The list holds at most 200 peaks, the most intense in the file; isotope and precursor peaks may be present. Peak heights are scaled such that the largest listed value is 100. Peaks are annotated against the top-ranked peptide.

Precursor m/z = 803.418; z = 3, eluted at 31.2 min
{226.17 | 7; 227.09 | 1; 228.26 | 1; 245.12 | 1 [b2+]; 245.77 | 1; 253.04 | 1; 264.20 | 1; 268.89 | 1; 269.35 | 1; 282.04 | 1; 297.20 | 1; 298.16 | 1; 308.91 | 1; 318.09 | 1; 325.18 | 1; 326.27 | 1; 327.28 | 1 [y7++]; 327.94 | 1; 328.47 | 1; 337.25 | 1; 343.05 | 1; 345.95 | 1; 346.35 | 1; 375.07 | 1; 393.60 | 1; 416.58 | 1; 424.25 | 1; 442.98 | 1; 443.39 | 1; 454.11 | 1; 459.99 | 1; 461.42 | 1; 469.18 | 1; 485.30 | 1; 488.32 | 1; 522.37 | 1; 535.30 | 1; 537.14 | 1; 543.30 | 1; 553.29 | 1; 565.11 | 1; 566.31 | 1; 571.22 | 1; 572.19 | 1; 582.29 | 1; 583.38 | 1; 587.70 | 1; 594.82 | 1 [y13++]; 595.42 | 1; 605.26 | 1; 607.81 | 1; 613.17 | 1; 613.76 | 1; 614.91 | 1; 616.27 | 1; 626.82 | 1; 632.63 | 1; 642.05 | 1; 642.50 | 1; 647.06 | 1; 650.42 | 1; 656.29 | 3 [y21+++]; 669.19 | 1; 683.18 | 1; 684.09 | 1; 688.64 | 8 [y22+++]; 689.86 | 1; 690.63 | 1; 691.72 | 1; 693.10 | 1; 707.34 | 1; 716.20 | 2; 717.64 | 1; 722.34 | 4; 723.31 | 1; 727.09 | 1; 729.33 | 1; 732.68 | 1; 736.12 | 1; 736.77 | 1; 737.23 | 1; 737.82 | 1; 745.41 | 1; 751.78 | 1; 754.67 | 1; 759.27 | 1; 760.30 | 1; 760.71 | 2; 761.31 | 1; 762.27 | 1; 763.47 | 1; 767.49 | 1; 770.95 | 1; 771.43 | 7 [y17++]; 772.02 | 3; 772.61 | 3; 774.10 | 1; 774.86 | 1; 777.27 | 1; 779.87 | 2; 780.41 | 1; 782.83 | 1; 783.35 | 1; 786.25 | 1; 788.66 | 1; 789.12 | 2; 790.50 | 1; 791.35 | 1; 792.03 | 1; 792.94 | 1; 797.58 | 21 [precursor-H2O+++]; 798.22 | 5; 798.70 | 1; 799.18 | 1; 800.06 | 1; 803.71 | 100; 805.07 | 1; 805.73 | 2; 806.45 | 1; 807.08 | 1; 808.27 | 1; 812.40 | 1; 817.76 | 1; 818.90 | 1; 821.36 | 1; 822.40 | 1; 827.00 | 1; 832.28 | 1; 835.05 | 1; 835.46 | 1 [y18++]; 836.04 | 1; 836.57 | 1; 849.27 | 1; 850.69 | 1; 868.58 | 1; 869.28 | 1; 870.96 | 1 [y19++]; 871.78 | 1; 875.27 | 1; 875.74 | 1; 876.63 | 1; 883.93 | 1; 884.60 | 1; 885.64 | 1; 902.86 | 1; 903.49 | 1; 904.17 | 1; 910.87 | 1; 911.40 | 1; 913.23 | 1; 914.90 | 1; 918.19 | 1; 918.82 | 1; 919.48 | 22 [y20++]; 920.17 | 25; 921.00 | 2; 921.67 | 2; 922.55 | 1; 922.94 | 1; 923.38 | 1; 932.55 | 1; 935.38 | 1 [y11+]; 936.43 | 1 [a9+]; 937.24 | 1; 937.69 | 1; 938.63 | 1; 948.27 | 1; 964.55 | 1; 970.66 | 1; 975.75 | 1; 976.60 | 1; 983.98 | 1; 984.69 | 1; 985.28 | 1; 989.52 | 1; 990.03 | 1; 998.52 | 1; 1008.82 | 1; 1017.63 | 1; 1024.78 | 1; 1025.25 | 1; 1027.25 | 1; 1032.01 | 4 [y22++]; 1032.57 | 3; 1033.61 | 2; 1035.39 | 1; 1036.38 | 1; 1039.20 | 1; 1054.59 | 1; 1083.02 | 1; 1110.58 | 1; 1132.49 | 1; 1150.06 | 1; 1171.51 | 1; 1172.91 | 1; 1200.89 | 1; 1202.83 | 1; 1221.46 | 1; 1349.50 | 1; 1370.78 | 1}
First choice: EDTPKPAQPGQAPRPAGGAPAAPRA (99%)
Modified residues: none
Elemental formula: C103H166N34O33
Calculated mass: 2407.2357 Da
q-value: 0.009

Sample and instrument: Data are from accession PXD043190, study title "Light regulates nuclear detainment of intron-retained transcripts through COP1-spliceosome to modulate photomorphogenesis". Species of origin: Arabidopsis thaliana. Digestion was done with trypsin. Peptides were fragmented with HCD and the spectra were recorded on Orbitrap Fusion. Fragment m/z values are accurate only to about 0.5.